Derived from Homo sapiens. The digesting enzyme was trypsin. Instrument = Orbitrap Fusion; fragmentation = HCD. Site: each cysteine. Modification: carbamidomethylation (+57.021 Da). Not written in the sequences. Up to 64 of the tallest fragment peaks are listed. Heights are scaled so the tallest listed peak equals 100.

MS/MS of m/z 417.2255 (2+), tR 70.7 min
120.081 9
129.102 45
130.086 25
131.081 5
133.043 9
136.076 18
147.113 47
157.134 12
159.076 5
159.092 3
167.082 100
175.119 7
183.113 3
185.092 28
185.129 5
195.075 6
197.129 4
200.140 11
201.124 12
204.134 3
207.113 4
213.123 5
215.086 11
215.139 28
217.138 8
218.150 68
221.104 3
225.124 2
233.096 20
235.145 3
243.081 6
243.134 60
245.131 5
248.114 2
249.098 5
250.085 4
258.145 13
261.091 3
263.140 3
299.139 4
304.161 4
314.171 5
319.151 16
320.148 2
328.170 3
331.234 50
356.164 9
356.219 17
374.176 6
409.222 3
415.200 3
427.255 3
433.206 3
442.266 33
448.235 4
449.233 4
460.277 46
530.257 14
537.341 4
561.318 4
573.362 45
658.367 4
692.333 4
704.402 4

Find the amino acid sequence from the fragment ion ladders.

For the precursor at m/z 417.2255 in charge state 2+, the neutral mass is 832.436 Da.

y series read C-terminus first; origin at water plus a proton (19.018):
y1 147.113: +128.095 = K
y2 218.150: +71.037 = A
y3 331.234: +113.084 = L/I
y4 460.277: +129.043 = E
y5 573.362: +113.085 = L/I
y6 704.402: +131.040 = M
Delta mass, final y ion to intact peptide (MH+): 129.04 = E

Reading from the N-terminal end, the b series starts at a proton (1.007):
b2 261.091: +260.084 = possibly E + M (order not shown)
b3 374.176: +113.085 = L/I

Result: EMLELAK, 832.436 Da (calculated). Telling L from I takes more than these masses.

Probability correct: 0.99
Matched peaks:
129.102: y1-H2O
130.086: y1-NH3
147.113: y1
157.134: internal LA-CO
185.129: internal LA
200.140: y2-H2O
201.124: y2-NH3
215.139: internal LE-CO
217.138: internal ML-CO
218.150: y2
225.124: internal LE-H2O
233.096: a2
243.081: b2-H2O
243.134: internal LE
245.131: internal ML
261.091: b2
314.171: internal ELA
331.234: y3
356.164: b3-H2O
356.219: internal LEL
374.176: b3
427.255: internal LELA
442.266: y4-H2O
460.277: y4
573.362: y5
704.402: y6